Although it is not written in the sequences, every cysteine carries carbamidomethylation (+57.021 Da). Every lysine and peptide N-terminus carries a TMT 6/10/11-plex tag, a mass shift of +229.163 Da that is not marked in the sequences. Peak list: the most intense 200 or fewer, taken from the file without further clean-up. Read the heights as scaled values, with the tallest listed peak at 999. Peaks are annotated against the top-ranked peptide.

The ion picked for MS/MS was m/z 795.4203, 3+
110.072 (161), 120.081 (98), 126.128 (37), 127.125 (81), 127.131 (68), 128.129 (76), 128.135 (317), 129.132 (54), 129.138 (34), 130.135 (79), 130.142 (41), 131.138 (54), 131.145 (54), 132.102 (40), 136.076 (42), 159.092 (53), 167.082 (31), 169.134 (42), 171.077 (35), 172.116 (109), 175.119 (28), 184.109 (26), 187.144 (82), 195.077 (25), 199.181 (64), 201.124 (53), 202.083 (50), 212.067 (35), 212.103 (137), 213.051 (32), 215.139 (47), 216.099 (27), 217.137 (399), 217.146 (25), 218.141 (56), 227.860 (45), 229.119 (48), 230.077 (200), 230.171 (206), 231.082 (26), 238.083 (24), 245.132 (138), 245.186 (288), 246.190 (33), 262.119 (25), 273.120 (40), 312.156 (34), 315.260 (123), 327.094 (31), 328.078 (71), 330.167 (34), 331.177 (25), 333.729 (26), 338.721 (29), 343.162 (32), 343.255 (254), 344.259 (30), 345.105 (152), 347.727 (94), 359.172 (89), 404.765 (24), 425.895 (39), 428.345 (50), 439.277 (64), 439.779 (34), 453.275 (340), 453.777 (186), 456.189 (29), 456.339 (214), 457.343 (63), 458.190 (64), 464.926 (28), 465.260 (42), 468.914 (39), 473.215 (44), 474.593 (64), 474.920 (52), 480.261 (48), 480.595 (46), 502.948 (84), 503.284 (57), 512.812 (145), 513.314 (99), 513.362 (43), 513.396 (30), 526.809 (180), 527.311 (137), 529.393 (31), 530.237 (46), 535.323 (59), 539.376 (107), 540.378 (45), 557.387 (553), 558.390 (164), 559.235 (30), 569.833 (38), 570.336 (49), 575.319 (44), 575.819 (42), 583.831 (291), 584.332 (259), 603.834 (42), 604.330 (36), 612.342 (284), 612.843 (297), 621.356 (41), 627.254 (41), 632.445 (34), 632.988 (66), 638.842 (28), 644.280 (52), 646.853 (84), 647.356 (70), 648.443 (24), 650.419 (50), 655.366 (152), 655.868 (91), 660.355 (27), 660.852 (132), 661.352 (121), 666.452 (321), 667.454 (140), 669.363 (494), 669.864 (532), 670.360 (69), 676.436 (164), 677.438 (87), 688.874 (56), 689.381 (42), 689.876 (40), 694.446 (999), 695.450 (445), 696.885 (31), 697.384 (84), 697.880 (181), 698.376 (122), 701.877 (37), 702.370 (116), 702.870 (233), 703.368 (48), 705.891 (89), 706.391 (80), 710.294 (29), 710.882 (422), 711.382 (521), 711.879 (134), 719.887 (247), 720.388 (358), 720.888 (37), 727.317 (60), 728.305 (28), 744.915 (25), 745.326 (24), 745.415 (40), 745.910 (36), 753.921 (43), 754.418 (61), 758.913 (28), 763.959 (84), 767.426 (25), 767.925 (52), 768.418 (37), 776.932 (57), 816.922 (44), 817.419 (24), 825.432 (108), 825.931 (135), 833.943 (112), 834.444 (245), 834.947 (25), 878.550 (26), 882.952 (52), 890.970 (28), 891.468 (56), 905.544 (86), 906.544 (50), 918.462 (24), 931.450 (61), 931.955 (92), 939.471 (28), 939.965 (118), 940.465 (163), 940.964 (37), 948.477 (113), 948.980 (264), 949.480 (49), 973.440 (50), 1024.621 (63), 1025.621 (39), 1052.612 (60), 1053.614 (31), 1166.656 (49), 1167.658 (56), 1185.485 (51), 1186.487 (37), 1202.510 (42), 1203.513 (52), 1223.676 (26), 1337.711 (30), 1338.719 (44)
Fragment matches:
132.102,y1
245.186,y2
343.255,b1
456.339,b2
557.387,b3
694.446,b4
347.727,b4(2+)
905.544,b6
453.275,b6(2+)
1052.612,b7
526.809,b7(2+)
1166.656,b8
583.831,b8(2+)
1223.676,b9
612.342,b9(2+)
1337.711,b10
669.363,b10(2+)
719.887,b11(2+)
833.943,b13(2+)
890.970,b14(2+)
948.477,b15(2+)
539.376,b3-H2O
676.436,b4-H2O
338.721,b4-H2O(2+)
575.319,b8-NH3(2+)
660.355,b10-H2O(2+)
660.852,b10-NH3(2+)
710.882,b11-H2O(2+)
767.426,b12-H2O(2+)
825.432,b13-NH3(2+)
939.471,b15-H2O(2+)
939.965,b15-NH3(2+)
315.260,a1
428.345,a2
529.393,a3
666.452,a4
1024.621,a7
184.109,internal PN-CO
187.144,internal IT-CO
201.124,internal LD-CO
202.083,internal DN-CO
212.103,internal PN
215.139,internal IT
216.099,internal NT
217.137,internal IM-CO
229.119,internal LD
230.077,internal DN
245.132,internal IM
262.119,internal NF
273.120,internal GNT
312.156,internal TLD-H2O
330.167,internal TLD
343.162,internal LDN
345.105,internal DND
359.172,internal PNF
458.190,internal LDND
473.215,internal PNFN
530.237,internal PNFNG
644.280,internal PNFNGN
110.072,H immonium
120.081,F immonium
230.171,tag ion
126.128,tag reporter
127.125,tag reporter
127.131,tag reporter
128.129,tag reporter
128.135,tag reporter
129.132,tag reporter
129.138,tag reporter
130.135,tag reporter
130.142,tag reporter
131.138,tag reporter
131.145,tag reporter
218.141,internal IM-CO M+1
231.082,internal DN M+1
246.190,y2 M+1
344.259,b1 M+1
453.777,b6(2+) M+1
457.343,b2 M+1
527.311,b7(2+) M+1
540.378,b3-H2O M+1
558.390,b3 M+1
575.819,b8-NH3(2+) M+1
584.332,b8(2+) M+1
612.843,b9(2+) M+1
661.352,b10-NH3(2+) M+1
667.454,a4 M+1
669.864,b10(2+) M+1
670.360,b10(2+) M+2
677.438,b4-H2O M+1
695.450,b4 M+1
711.382,b11-H2O(2+) M+1
711.879,b11-H2O(2+) M+2
720.388,b11(2+) M+1
720.888,b11(2+) M+2
825.931,b13-NH3(2+) M+1
891.468,b14(2+) M+1
906.544,b6 M+1
940.465,b15-NH3(2+) M+1
940.964,b15-NH3(2+) M+2
1025.621,a7 M+1
1053.614,b7 M+1
1167.658,b8 M+1
1338.719,b10 M+1
Best hit: IITHPNFNGNTLDNDIMLI, 99%
Molecular formula: C103[13C]4H171N26[15N]O32S; Error: -0.8 ppm; Intensity explained: 72%; Backbone bonds with an ion: 15 of 18; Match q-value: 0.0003; Protein's organism: Sus scrofa; Observed mass: 2383.239 Da; Specificity: one end was not made by the enzyme; Order not fixed by the main ion series: P5-N6, L12-D13, I16-M17

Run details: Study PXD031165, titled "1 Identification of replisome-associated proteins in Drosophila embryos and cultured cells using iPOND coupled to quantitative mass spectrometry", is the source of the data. In terms of species, the sample is from Drosophila melanogaster. The sample: extract: iPOND streptavidin pull-down of EdU-labelled nascent chromatin; multiplexed conditions: EdU pulse and thymidine chase replicates. Peptides were generated by digestion with trypsin. Dissociation method: HCD.